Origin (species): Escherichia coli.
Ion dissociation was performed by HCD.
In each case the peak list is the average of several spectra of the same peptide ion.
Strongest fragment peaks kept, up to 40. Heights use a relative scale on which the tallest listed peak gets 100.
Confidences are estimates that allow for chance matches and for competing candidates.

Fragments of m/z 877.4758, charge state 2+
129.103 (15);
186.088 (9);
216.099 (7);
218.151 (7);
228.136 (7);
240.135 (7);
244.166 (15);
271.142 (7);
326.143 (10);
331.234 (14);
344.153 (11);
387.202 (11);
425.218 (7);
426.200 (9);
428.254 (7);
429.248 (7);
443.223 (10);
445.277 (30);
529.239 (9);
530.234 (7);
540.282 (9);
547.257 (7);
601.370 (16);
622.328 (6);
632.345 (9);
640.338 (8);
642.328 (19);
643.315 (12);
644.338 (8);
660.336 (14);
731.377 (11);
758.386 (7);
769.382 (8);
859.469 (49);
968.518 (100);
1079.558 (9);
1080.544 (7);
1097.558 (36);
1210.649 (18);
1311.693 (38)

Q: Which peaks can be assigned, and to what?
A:
m/z 129.10: y1-H2O
m/z 186.09: b2
m/z 244.17: y2
m/z 326.14: b4-H2O
m/z 344.15: b4
m/z 425.22: b5-H2O
m/z 426.20: b5-NH3
m/z 429.25: y4
m/z 443.22: b5
m/z 540.28: y10-H2O^2
m/z 640.34: b7-NH3
m/z 644.34: y6
m/z 758.39: y7
m/z 769.38: b8-NH3
m/z 968.52: y9
m/z 1079.56: y10-H2O
m/z 1080.54: y10-NH3
m/z 1097.56: y10
m/z 1210.65: y11
m/z 1311.69: y12

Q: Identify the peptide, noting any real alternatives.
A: ANTGVTLEPINSKNAPK, very strong

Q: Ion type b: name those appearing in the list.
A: b2, b4 and b5.

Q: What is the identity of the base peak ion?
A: Peak m/z 968.518 -> y9: the last 9 residues (PINSKNAPK), charge 1+.

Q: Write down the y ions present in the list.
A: y2, y4, y6, y7, y9, y10, y11 and y12.